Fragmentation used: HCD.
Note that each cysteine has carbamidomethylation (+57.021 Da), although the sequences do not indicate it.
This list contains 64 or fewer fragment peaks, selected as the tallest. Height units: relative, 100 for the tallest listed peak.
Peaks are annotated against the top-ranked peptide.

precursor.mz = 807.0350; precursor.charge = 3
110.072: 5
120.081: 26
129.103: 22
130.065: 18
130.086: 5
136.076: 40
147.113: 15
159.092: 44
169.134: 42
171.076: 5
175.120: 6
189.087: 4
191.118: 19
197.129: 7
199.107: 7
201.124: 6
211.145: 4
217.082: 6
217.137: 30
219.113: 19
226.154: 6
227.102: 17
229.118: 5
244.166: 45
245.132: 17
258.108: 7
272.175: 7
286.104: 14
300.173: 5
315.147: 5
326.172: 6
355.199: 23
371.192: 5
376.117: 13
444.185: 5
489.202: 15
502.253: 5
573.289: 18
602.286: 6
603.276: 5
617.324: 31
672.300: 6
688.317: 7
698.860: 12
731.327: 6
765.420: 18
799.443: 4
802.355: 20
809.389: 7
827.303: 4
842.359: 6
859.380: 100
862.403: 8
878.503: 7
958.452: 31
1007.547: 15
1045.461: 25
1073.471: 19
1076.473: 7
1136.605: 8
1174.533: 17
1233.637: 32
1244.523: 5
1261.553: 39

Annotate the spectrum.
y1 (147.113) | y2 (244.166) | y4 (502.253) | y5 (573.289) | y6 (688.317) | y7 (802.355) | y9 (958.452) | y10 (1073.471) | y11 (1174.533) | y12 (1261.553) | b2 (245.132) | b4 (489.202) | b5 (602.286) | b6 (731.327) | b7 (859.380) | b8 (1045.461) | y1-H2O (129.103) | y1-NH3 (130.086) | y2-H2O (226.154) | y3-H2O (355.199) | y12-NH3 (1244.523) | b7-NH3 (842.359) | a2 (217.137) | ST-H2O internal (171.076) | ST internal (189.087) | EP-CO internal (199.107) | LS internal (201.124) | TD internal (217.082) | EP internal (227.102) | DI internal (229.118) | EQ internal (258.108) | WL-CO internal (272.175) | WL internal (300.173) | QW internal (315.147) | IEQ internal (371.192) | MED internal (376.117) | EQW internal (444.185) | W immonium (159.092)

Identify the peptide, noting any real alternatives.
LMEDIEQWLSTDVGNDAEEPK (99%)

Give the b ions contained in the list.
b2, b4, b5, b6, b7 and b8.